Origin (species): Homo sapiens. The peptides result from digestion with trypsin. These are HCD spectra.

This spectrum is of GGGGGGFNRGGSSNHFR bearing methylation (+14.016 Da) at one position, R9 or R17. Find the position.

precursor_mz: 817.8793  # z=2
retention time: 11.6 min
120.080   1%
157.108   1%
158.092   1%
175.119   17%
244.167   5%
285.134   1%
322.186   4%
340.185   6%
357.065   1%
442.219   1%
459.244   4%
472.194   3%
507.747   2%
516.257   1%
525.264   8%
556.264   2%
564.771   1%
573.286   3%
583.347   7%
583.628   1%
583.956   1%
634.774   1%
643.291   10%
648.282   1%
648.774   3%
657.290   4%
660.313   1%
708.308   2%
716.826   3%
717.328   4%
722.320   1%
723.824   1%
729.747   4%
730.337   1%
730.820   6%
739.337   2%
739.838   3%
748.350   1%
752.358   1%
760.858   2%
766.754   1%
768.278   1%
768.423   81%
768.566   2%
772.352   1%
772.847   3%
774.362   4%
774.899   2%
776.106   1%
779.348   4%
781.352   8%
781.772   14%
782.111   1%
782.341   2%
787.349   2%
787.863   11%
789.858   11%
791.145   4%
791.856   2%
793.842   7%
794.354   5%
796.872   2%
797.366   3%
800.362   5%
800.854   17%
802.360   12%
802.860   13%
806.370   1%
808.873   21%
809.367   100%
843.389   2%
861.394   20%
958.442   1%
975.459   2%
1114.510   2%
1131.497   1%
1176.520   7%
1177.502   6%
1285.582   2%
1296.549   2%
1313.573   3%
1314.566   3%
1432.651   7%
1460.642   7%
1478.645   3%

Putting the modification on R9 matches y1 at 175.119, y8 at 861.394 and b16 at 1460.642; putting it on R17 does not. Site: R9. Peptide: GGGGGGFNR[Methyl]GGSSNHFR.

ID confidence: 0.99
Identified fragments: 175.12 y1 +R, 322.19 y2 +F, 459.24 y3 +H, 573.29 y4 +N, 660.31 y5 +S, 861.39 y8 +GGS, 516.26 y9++ +R[Methyl], 760.86 y15++, 774.36 b9, 1176.52 b14, 1313.57 b15 +H, 657.29 b15++, 1460.64 b16 +F, 730.82 b16++, 157.11 y1-H2O, 158.09 y1-NH3, 442.22 y3-NH3, 556.26 y4-NH3, 643.29 y5-NH3, 730.34 y6-NH3, 787.35 y7-NH3, 843.39 y8-H2O, 507.75 y9-NH3++, 564.77 y10-NH3++, 723.82 y14-NH3++, 472.19 b7-H2O, 1296.55 b15-NH3, 648.28 b15-H2O++, 648.77 b15-NH3++, 722.32 b16-NH3++, 1285.58 a15, 1432.65 a16, 808.87 prec-H2O++, 809.37 prec-NH3++, 285.13 int. HF, 120.08 imm F, 1314.57 b15 M+1